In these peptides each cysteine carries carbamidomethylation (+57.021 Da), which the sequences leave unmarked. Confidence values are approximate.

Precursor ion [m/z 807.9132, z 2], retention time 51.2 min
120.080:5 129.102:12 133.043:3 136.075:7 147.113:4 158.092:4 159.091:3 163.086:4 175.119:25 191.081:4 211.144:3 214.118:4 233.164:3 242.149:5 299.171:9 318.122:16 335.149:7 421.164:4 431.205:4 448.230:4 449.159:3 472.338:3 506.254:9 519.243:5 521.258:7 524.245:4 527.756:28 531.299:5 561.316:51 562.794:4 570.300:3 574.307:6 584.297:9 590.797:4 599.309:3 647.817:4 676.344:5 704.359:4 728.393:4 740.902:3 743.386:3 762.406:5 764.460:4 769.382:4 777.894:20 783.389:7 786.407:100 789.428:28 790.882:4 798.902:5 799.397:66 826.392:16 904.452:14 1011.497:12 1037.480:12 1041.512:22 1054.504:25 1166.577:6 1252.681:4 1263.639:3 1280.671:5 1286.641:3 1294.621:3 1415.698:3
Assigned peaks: 175.12: y1, 335.15: y2, 448.23: y3, 561.32: y4, 676.34: y5, 789.43: y6, 904.45: y7, 1041.51: y8, 521.26: y8(2+), 599.31: y9(2+), 191.08: b1, 574.31: b4, 826.39: b6, 1054.50: b8, 527.76: b8(2+), 584.30: b9(2+), 1280.67: b10, 158.09: y1-17, 318.12: y2-17, 431.21: y3-17, 590.80: y9-17(2+), 1294.62: y10-17, 647.82: y10-17(2+), 704.36: y11-17(2+), 1037.48: b8-17, 519.24: b8-17(2+), 1263.64: b10-17, 163.09: a1, 1252.68: a10, 798.90: precursor-18(2+), 799.40: precursor-17(2+), 120.08: Imm-F, 133.04: Imm-C(cam)
Suggested sequence: (carb)-FLNRHDLDLICR - almost certain
Chemical formula: C69H111N23O20S
Monoisotopic mass: 1613.8096 Da
Mass error: +1.4 ppm
Intensity explained: 60%
Source protein: Serine/threonine-protein phosphatase PP1-beta catalytic subunit (PPP1CB, P62140)
Species: Homo sapiens
Stretches of unproven order: L2-N3

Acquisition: Material from Homo sapiens was analysed. Sample conditions: clinical group: histologically normal; time: fetal; material: testis; extract: basic reversed-phase peptide fractionation; method: basic reversed-phase fractionation, LTQ Orbitrap Elite; fraction: 25. Digestion was done with trypsin. Frag. method: HCD.